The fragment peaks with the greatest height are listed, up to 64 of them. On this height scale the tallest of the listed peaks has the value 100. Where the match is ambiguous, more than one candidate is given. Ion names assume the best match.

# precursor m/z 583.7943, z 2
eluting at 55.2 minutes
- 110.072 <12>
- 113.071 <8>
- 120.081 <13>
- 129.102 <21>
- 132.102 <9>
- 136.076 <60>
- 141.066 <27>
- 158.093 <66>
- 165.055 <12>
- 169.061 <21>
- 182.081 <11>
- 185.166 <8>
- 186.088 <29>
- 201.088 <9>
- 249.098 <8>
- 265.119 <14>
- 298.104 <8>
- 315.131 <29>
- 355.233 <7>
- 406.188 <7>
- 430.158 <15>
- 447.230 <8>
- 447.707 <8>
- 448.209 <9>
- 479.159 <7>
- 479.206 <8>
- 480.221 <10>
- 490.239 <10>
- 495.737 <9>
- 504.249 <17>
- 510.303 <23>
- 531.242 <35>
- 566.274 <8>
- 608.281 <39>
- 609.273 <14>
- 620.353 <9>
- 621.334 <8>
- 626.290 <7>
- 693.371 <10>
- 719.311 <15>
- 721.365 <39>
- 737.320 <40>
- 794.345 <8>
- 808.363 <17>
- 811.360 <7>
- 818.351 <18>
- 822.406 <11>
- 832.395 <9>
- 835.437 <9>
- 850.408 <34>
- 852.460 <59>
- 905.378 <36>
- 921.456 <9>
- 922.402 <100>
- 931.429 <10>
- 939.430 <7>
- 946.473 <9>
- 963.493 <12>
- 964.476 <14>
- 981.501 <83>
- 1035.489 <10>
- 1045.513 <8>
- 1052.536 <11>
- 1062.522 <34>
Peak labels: 132.102 -> y1 +L, 510.303 -> y4 +HQI, 852.460 -> y7 +DVQ, 981.501 -> y8 +E, 1052.536 -> y9 +A, 186.088 -> b2 +NA, 315.131 -> b3 +E, 430.158 -> b4 +D, 794.345 -> b7 +VQH, 922.402 -> b8 +Q, 1035.489 -> b9 +I, 355.233 -> y3-H2O, 621.334 -> y5-NH3, 835.437 -> y7-NH3, 963.493 -> y8-H2O, 964.476 -> y8-NH3, 169.061 -> b2-NH3, 298.104 -> b3-NH3, 905.378 -> b8-NH3, 158.093 -> a2, 201.088 -> internal AE, 480.221 -> internal DVQH, 110.072 -> immonium H
Peptide: NAEDVQHQIL (firm, 99%)
Calculated monoisotopic mass: 1165.5728 Da
Mass error: +1.1 ppm
Matched intensity: 47%
Backbone bonds with an ion: 8 of 9
Protein match: Hyaluronan mediated motility receptor (HMMR, O75330)
Protein positions: 490-499
Protein's organism: Homo sapiens
Neutral mass: 1165.574 Da

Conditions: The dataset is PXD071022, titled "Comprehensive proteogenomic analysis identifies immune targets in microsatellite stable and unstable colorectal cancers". The analysed material came from Homo sapiens. Sample conditions: material: primary tumor tissue (rectum); clinical group: rectum adenocarcinoma; extract: HLA class I peptides (W6/32 immunoprecipitation). Undigested sample; no protease applied. For these measurements the instrument was Orbitrap Ascend.